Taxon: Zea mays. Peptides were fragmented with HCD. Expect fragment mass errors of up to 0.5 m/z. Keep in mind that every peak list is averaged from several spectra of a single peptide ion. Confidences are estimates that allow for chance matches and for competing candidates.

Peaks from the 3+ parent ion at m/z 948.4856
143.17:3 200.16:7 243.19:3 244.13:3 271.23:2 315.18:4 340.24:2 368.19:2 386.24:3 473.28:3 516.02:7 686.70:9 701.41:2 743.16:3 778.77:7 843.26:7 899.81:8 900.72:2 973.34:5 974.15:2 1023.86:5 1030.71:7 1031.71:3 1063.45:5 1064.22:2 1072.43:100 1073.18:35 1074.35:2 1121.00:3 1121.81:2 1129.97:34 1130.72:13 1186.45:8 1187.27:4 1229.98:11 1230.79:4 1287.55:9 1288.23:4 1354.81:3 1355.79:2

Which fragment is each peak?
1030.71 y9; 516.02 y9++; 686.70 y12++ +PED; 743.16 y13++ +L; 778.77 y14++ +A; 843.26 y15++ +E; 899.81 y16++ +L; 973.34 y17++ +F; 1023.86 y18++ +T; 1072.43 y19++ +P; 1129.97 y20++ +D; 1186.45 y21++ +I; 1229.98 y22++ +S; 1287.55 y23++ +D; 143.17 b2 +AA; 200.16 b3 +G; 271.23 b4 +A; 386.24 b5 +D; 473.28 b6 +S; 701.41 b8 +ID; 244.13 y2-H2O; 1354.81 y12-NH3; 368.19 b5-H2O; 243.19 a4; 1031.71 y9 isotope; 1355.79 y12-NH3 isotope

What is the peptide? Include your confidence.
1) AAGADSIDPTFLEALPEDLRAEVLSSR | near certain, 99%

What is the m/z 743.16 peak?
The m/z 743.16 peak is y13++, meaning the last 13 residues (LPEDLRAEVLSSR), charge 2+.

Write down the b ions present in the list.
b2, b3, b4, b5, b6 and b8.

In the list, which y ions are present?
y9, y12, y13, y14, y15, y16, y17, y18, y19, y20, y21, y22 and y23.

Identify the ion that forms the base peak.
m/z 1072.43 is y19++: the last 19 residues (PTFLEALPEDLRAEVLSSR), charge 2+.